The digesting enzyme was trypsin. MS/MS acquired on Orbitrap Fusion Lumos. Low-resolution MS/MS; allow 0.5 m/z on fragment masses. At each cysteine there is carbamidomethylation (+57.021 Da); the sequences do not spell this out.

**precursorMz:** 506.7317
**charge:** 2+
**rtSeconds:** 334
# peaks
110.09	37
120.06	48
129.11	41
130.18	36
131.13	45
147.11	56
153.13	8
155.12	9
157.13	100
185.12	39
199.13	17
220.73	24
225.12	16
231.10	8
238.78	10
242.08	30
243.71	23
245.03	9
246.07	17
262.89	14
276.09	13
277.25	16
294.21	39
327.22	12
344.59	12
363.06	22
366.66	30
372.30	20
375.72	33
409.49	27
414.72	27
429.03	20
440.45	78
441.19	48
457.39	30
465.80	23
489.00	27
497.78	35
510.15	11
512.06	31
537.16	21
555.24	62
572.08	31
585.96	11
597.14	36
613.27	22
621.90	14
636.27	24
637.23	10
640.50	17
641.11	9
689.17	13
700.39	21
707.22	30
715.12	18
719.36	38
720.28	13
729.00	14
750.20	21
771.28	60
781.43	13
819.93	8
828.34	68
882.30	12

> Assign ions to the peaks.
m/z 147.11: y1
m/z 294.21: y2
m/z 441.19: y3
m/z 512.06: y4
m/z 613.27: y5
m/z 750.20: y6
m/z 375.72: y6^2+
m/z 262.89: b2
m/z 572.08: b5
m/z 719.36: b6
m/z 129.11: y1-H2O
m/z 276.09: y2-H2O
m/z 245.03: b2-H2O
m/z 372.30: a3
m/z 497.78: parent-H2O^2+
m/z 110.09: Imm-H
m/z 720.28: b6 13C

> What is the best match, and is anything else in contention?
M(ox)DHTAFFK
Est. probability: 98%

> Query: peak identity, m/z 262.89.
The peak at m/z 262.89 comes from b2, that is, the first 2 residues (MD), charge 1+.

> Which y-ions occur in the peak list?
y1, y2, y3, y4, y5 and y6.

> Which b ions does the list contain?
b2, b5 and b6.

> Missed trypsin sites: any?
None were missed.